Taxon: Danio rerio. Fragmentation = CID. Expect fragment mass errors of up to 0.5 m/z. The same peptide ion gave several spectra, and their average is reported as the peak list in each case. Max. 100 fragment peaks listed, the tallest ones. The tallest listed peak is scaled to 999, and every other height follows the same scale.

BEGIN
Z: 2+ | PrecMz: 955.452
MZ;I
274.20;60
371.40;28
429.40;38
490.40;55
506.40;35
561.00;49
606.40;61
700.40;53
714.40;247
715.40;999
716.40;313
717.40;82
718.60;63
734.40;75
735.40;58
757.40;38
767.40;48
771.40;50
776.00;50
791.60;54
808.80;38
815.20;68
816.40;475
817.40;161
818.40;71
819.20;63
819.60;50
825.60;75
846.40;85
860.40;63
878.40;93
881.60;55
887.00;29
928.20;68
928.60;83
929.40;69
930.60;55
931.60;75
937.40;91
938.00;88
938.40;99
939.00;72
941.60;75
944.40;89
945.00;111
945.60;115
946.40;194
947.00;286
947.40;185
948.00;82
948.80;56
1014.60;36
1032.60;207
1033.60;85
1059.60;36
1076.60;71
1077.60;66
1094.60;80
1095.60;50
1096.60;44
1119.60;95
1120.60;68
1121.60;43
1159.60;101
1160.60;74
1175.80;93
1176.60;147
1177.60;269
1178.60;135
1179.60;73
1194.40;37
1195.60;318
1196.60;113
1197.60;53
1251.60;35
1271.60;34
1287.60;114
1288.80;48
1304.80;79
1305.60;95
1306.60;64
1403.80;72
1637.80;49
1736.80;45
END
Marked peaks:
* 715.40 = y6
* 816.40 = y7
* 1195.60 = b11
* 716.40 = y6 M+1
* 1177.60 = b11-H2O
* 1032.60 = y9
* 946.40 = precursor-H2O²⁺
* 817.40 = y7 M+1
* 1176.60 = y11
* 945.60 = y8
* 1287.60 = y12-NH3
* 1196.60 = b11 M+1
* 1159.60 = y11-NH3
* 1119.60 = y10
* 878.40 = b8
* 937.40 = a9
* 1033.60 = y9 M+1
* 928.60 = y8-NH3
* 1094.60 = b10
* 1304.80 = y12
* 734.40 = b6
* 1160.60 = y11-NH3 M+1
* 1076.60 = b10-H2O
* 1120.60 = y10 M+1
* 860.40 = b8-H2O
* 606.40 = b5
* 274.20 = y2
* 490.40 = y4
* 791.60 = b7
* 1095.60 = b10 M+1
* 776.00 = y14²⁺
* 1014.60 = y9-H2O
Candidate: MLDFVQGSSETPQTDVR
Assignment confidence: confident
Mods: none | Monoisotopic mass: 1908.8887 Da | Share of listed intensity explained: 56% | Bond coverage: 10 of 16